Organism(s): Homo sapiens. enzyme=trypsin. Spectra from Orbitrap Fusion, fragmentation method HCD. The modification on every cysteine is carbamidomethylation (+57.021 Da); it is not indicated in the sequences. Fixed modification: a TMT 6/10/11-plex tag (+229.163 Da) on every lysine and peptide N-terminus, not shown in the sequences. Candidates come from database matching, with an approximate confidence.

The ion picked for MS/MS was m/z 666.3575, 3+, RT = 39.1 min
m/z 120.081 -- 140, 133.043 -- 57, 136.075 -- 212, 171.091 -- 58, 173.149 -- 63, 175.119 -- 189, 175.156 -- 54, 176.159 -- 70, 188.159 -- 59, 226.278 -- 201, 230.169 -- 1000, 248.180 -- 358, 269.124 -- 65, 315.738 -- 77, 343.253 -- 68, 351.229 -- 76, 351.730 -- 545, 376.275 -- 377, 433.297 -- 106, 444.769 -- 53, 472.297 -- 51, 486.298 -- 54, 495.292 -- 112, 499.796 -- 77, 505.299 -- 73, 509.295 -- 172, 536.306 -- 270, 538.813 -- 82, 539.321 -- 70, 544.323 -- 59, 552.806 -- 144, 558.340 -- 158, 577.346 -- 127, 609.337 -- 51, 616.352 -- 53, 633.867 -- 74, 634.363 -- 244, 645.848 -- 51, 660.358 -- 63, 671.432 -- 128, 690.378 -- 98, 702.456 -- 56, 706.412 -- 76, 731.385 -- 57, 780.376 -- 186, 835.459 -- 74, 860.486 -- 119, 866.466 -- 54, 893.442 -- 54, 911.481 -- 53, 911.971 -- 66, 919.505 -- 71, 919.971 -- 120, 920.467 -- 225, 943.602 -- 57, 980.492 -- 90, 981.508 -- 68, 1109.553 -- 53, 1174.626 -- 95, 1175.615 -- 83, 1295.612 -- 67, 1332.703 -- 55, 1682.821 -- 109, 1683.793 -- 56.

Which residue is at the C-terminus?
The residue is lysine (K).

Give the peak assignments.
C(cam) immonium (133.04); cleaved tag (230.17); b2^2 (351.73); y1 (376.28); b3^2 (444.77); b4^2 (509.30); y2 (536.31); b5^2 (552.81); precursor-18^3 (660.36); b2 (702.46); b8^2 (731.39); y4 (780.38); y6 (980.49); y8 (1295.61); b7 (1332.70)

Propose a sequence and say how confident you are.
KDWESLDECK
Chance of being right: 99%
Lower-ranked matches: none

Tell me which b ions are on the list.
b2, b3, b4, b5, b7 and b8.

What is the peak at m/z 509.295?
The identity of the m/z 509.295 peak is b4^2: the first 4 residues (KDWE), charge 2+.